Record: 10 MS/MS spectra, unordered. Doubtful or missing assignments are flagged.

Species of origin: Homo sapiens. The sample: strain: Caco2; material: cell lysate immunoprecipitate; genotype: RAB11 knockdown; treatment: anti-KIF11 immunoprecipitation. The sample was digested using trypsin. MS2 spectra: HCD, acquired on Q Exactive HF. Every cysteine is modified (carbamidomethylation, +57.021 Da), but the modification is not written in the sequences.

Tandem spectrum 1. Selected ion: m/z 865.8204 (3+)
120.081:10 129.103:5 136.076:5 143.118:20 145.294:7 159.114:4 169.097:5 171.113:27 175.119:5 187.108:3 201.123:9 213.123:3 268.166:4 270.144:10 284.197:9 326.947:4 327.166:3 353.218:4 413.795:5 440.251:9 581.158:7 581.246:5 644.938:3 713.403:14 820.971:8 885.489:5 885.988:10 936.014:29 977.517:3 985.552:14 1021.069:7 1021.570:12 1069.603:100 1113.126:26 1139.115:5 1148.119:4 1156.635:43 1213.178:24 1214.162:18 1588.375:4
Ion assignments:
175.119: y1
820.971: y15^2
885.489: y16^2
936.014: y17^2
985.552: y18^2
1021.069: y19^2
1069.603: y20^2
1113.126: y21^2
1156.635: y22^2
1213.178: y23^2
171.113: b2
284.197: b3
1148.119: y22-NH3^2
353.218: b4-H2O
440.251: b5-H2O
143.118: a2
169.097: internal-PA
201.123: internal-LS
268.166: internal-PAV
885.988: y16^2 M+1
1021.570: y19^2 M+1
What it could be:
- AVLSSPAVTEQEVAQVASAILSLRR, strong, 90%
Formula: C112H195N33O37; Precursor mass error: +0.1 ppm; Measured neutral mass: 2594.439 Da; Order not shown by the fragments: A1-V2, Q11-R24

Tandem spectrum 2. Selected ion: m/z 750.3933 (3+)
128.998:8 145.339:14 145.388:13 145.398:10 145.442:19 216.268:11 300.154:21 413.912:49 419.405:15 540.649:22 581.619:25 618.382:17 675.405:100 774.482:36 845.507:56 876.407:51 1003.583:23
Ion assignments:
618.382: y6
675.405: y7
774.482: y8
845.507: y9
1003.583: y11
300.154: b3
876.407: b8
What it could be:
- ADIVM[+15.9949]TQTPSSVSAAVGGTVTIK, strong, 90%
Formula: C95H165N25O35S; Precursor mass error: -1.8 ppm; Measured neutral mass: 2248.158 Da; Order not shown by the fragments: A1-I3, V4-T8, P9-V12, S13-A14, G18-K23

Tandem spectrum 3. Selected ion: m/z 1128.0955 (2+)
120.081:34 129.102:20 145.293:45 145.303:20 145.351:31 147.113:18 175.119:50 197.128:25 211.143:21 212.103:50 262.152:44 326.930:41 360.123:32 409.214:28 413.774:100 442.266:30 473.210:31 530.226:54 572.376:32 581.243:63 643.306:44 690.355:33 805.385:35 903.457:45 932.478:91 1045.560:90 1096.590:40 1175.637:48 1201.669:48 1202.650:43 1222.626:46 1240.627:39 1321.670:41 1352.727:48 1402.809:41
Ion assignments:
147.113: y1
572.376: y5
1352.727: y12
211.143: b2
473.210: b4
530.226: b5
643.306: b6
903.457: b8
129.102: y1-H2O
442.266: y4-NH3
1175.637: y11-CH4SO
1222.626: y11-NH3
360.123: internal-PM[+15.9949]D
120.081: immonium F
What it could be:
- LPM[+15.9949]DGLFLIQTYAGM[+15.9949]LQLAK, strong, 90%
Formula: C103H167N23O29S2; Precursor mass error: +1.0 ppm; Measured neutral mass: 2254.176 Da; Order not shown by the fragments: L1-P2, M3-D4, F7-L8, I9-M15, L16-A19

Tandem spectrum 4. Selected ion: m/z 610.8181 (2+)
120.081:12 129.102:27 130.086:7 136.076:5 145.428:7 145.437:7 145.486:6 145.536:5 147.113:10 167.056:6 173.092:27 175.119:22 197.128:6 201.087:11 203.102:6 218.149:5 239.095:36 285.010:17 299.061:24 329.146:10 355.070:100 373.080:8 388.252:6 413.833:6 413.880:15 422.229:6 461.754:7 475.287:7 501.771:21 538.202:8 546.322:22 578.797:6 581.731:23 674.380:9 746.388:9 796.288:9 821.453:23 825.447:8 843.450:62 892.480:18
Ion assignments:
147.113: y1
388.252: y3
475.287: y4
546.322: y5
674.380: y6
821.453: y7
892.480: y8
201.087: b2
329.146: b3
129.102: y1-H2O
130.086: y1-NH3
501.771: y9-H2O^2
173.092: a2
120.081: immonium F
What it could be:
- AEQAFQASQIK, very strong, 99%
Formula: C53H85N15O18; Precursor mass error: +1.6 ppm; Measured neutral mass: 1219.622 Da; Order not shown by the fragments: A1-E2, Q9-I10

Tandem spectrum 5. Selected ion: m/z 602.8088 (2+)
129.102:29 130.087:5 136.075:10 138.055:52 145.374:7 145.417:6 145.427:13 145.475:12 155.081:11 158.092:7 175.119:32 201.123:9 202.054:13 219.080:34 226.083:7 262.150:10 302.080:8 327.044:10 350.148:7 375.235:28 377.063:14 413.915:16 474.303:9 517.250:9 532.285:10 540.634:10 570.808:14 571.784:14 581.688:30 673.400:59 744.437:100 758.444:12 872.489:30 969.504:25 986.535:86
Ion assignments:
175.119: y1
262.150: y2
375.235: y3
474.303: y4
673.400: y6
744.437: y7
872.489: y8
986.535: y9
219.080: b2
158.092: y1-NH3
969.504: y9-NH3
155.081: b2-CH4SO
570.808: precursor-CH4SO^2
201.123: internal-LS
What it could be:
- AM[+15.9949]NQAAQVLSR, very strong, 99%
Formula: C48H85N17O17S; Precursor mass error: +0.0 ppm; Measured neutral mass: 1203.603 Da; Order not shown by the fragments: A1-M2, A6-Q7

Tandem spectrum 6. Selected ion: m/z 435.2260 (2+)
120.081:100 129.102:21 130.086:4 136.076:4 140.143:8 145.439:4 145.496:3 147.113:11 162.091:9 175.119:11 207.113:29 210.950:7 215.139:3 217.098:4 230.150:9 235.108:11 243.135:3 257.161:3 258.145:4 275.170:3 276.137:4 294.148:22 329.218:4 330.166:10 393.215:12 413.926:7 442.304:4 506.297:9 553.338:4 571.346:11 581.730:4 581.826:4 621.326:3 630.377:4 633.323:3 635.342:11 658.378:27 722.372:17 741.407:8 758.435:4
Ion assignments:
147.113: y1
294.148: y2
393.215: y3
506.297: y4
635.342: y5
722.372: y6
235.108: b2
129.102: y1-H2O
130.086: y1-NH3
230.150: y2-CH4SO
276.137: y2-H2O
329.218: y3-CH4SO
442.304: y4-CH4SO
571.346: y5-CH4SO
658.378: y6-CH4SO
217.098: b2-H2O
207.113: a2
215.139: internal-EL-CO
243.135: internal-EL
330.166: internal-SEL
120.081: immonium F
What it could be:
- FSELVM[+15.9949]K, very strong, 99%
Formula: C39H64N8O12S; Precursor mass error: +1.2 ppm; Measured neutral mass: 868.437 Da; Order not shown by the fragments: none

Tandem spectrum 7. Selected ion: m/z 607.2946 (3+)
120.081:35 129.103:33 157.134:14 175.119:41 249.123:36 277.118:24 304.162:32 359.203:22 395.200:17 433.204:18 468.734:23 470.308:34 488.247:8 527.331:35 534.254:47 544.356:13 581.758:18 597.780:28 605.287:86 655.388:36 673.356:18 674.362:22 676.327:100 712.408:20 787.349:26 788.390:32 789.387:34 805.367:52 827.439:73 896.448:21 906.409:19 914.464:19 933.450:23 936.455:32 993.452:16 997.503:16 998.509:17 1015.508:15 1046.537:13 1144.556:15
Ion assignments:
175.119: y1
304.162: y2
433.204: y3
534.254: y4
605.287: y5
676.327: y6
805.367: y7
906.409: y8
993.452: y9
470.308: b4
527.331: b5
655.388: b6
712.408: b7
827.439: b8
914.464: b9
1015.508: b10
1144.556: b11
787.349: y7-H2O
896.448: b9-H2O
997.503: b10-H2O
998.509: b10-H2O M+1
What it could be:
- RLSLGQGDSTEAATEER, very strong, 99%
Formula: C72H122N24O31; Precursor mass error: -4.8 ppm; Measured neutral mass: 1818.862 Da; Order not shown by the fragments: R1-L4

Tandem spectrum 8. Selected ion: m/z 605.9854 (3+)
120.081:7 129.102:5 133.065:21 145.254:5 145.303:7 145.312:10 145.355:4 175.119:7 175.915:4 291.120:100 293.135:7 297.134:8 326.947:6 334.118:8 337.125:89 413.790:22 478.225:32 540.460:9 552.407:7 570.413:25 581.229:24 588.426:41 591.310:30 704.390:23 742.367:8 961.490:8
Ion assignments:
175.119: y1
478.225: y4
591.310: y5
704.390: y6
961.490: y8
742.367: b6
What it could be:
- NKEIQELEQLLSSER, strong, 90%
Formula: C76H130N22O29; Precursor mass error: -1.7 ppm; Measured neutral mass: 1814.934 Da; Order not shown by the fragments: N1-E6, E8-Q9, S12-E14

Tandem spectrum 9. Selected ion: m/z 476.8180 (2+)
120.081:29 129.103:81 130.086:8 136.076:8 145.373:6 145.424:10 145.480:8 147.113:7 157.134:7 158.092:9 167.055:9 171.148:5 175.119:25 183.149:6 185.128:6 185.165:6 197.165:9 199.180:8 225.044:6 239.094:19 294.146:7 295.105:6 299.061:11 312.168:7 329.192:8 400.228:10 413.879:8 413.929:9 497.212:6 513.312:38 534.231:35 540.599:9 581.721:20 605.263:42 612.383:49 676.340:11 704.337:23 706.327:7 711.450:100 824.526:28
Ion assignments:
175.119: y1
329.192: y3
400.228: y4
513.312: y5
612.383: y6
711.450: y7
824.526: y8
158.092: y1-NH3
312.168: y3-NH3
What it could be:
- KIVVIAPGR, very strong, 99%
Formula: C44H81N13O10; Precursor mass error: -1.6 ppm; Measured neutral mass: 951.621 Da; Order not shown by the fragments: P7-G8

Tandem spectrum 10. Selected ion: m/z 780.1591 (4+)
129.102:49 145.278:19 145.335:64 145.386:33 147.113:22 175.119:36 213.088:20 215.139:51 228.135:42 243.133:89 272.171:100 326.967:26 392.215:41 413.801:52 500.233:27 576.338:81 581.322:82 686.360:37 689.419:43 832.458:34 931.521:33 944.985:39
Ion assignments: no ion series assigned
What it could be: no peptide assigned
Measured neutral mass: 3116.607 Da